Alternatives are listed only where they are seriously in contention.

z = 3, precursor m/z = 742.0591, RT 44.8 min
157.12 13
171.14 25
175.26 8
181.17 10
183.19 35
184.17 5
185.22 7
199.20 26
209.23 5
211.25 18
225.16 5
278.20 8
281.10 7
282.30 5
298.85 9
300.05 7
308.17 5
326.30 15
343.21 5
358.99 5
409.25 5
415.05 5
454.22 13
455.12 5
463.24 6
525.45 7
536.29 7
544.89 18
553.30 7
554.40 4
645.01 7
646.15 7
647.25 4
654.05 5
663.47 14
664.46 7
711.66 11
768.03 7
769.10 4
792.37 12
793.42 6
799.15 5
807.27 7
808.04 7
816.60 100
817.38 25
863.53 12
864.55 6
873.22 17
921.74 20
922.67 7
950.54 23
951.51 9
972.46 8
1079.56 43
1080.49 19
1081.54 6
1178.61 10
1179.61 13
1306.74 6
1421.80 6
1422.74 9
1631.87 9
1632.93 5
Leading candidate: LAPTPLPLDQVESAESLC(+57.02)KR
Estimated probability: 99%
Monoisotopic mass: 2223.1569 Da; Mass error: -0.7 ppm; Explained intensity: 59%; Bonds covered: 16 of 19; Measured neutral mass: 2223.155 Da
Fragment annotation:
y1	175.26
y3	463.24
y5	663.47
y6	792.37
y7	863.53
y8	950.54
y9	1079.56
y10	1178.61
y11	1306.74
y11 2+	654.05
y12	1421.80
y12 2+	711.66
y13 2+	768.03
y14	1631.87
y14 2+	816.60
y14 3+	544.89
y15 2+	873.22
y16 2+	921.74
y17 2+	972.46
b2	185.22
y11-H2O 2+	645.01
b4-H2O 2+	183.19
y1-H2O or a2	157.12
y5 isotope	664.46
y6 isotope	793.42
y7 isotope	864.55
y8 isotope	951.51
y9 isotope	1080.49
y14 isotope	1632.93

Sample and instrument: Digestion: trypsin. The peptide ions were fragmented by HCD; the mass spectrometer was Orbitrap Fusion. MS2 resolution: low (0.5 m/z tolerance).